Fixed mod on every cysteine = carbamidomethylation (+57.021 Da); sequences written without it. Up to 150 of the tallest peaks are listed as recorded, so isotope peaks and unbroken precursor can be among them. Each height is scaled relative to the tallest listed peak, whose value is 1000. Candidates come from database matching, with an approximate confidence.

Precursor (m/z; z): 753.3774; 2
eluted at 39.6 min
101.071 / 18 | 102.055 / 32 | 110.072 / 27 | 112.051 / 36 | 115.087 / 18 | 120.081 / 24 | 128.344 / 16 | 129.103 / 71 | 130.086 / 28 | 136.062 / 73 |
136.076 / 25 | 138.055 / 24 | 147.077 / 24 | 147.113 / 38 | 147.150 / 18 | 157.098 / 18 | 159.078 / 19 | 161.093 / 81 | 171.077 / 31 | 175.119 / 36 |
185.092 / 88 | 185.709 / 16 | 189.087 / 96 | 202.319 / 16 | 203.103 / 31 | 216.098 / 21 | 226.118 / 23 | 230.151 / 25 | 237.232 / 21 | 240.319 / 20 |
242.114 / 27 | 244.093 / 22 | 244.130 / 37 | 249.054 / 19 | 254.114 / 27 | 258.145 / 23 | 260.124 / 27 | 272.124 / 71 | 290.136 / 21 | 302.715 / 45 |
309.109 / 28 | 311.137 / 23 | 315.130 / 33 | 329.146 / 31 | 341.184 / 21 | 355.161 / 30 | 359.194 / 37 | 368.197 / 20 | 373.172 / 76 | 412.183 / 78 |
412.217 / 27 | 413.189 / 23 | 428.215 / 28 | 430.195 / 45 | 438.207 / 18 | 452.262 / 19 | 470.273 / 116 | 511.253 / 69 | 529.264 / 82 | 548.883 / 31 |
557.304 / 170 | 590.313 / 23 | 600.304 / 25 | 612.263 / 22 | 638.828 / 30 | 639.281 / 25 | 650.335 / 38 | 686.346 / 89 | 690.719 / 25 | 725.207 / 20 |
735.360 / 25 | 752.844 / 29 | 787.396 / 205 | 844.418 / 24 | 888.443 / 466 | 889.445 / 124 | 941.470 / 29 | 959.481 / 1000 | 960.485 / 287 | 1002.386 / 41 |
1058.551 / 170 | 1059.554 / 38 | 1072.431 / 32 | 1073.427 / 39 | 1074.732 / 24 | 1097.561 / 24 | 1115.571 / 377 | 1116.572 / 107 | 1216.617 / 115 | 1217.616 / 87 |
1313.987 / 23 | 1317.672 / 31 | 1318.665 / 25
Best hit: TSTTGVATTQ(deam)SPTPR
ID confidence: 99%
Modified residues: deamidation on Q10; Formula: C61H104N18O26; Theoretical neutral mass: 1504.7369 Da; Precursor mass error: +2.2 ppm; Backbone bonds with an ion: 11 of 14; Protein match: LIM domain only protein 7 (LMO7, Q8WWI1); Protein's organism: Homo sapiens; Observed mass: 1504.740 Da; Order not fixed by the main ion series: T1-S2, P12-P14
Assignments: [(175.12, "y_1"), (470.27, "y_4"), (557.30, "y_5"), (686.35, "y_6"), (787.40, "y_7"), (888.44, "y_8"), (959.48, "y_9"), (1058.55, "y_10"), (1115.57, "y_11"), (1216.62, "y_12"), (1317.67, "y_13"), (189.09, "b_2"), (290.14, "b_3"), (452.26, "y_4-H2O"), (941.47, "y_9-H2O"), (1097.56, "y_11-H2O"), (650.34, "y_13-H2O²⁺"), (171.08, "b_2-H2O"), (272.12, "b_3-H2O"), (373.17, "b_4-H2O"), (430.20, "b_5-H2O"), (529.26, "b_6-H2O"), (600.30, "b_7-H2O"), (161.09, "a_2"), (129.10, "int(GV-CO)"), (157.10, "int(GV)"), (159.08, "int(TG)"), (185.09, "int(SP)"), (203.10, "int(TT)"), (242.11, "int(TTG-H2O)"), (258.15, "int(TGV)"), (260.12, "int(TTG)"), (359.19, "int(TTGV)"), (889.45, "y_8 iso1"), (960.49, "y_9 iso1"), (1059.55, "y_10 iso1"), (1116.57, "y_11 iso1"), (1217.62, "y_12 iso1"), (1318.67, "y_13 iso1")]

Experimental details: Sampled organism(s): Homo sapiens. Recorded for this sample: material: saliva; clinical group: healthy; fraction: 3. The proteins were cleaved with trypsin. How were the ions fragmented? By HCD.